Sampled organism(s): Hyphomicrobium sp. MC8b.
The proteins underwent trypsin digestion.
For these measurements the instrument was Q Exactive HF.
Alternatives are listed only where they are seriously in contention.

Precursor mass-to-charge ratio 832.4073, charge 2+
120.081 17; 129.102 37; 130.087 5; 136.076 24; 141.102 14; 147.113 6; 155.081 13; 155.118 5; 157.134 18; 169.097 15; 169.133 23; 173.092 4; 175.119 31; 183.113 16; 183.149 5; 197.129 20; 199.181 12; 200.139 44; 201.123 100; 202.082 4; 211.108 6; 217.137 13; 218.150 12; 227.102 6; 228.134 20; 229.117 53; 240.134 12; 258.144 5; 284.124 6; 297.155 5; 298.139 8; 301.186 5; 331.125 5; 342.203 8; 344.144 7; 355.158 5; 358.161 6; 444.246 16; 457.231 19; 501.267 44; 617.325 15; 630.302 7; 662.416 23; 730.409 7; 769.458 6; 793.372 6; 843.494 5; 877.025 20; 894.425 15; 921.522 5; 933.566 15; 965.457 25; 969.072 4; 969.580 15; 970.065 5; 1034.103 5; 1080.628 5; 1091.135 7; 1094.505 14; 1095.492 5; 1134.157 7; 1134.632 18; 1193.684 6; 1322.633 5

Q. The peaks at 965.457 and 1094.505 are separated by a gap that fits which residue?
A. Gap: 129.048 | Match: glutamate (E) | Residue mass: 129.043

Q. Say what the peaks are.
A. 147.113 y1 +K, 218.150 y2 +A, 444.246 y4 +PE, 501.267 y5 +G, 630.302 y6 +E, 793.372 y7 +Y, 894.425 y8 +T, 965.457 y9 +A, 1094.505 y10 +E, 229.117 b2 +DI, 342.203 b3 +I, 457.231 b4 +D, 129.102 y1-H2O, 130.087 y1-NH3, 200.139 y2-H2O, 211.108 b2-H2O, 201.123 a2, 284.124 int(EGP), 298.139 int(PEA), 358.161 int(DLE), 136.076 Y immonium

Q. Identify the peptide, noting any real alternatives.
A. DIIDLEATYEGPEAK
Certainty: almost certain, 99%

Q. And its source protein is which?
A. RNA polymerase sigma factor RpoD (rpoD, A0A1I7NWS9, Hyphomicrobium facile), residues 193 to 207 (other genes whose proteins hold it: 1).

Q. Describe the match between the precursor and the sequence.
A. Using the theoretical m/z of 832.4067, one obtains an error of +0.7 ppm.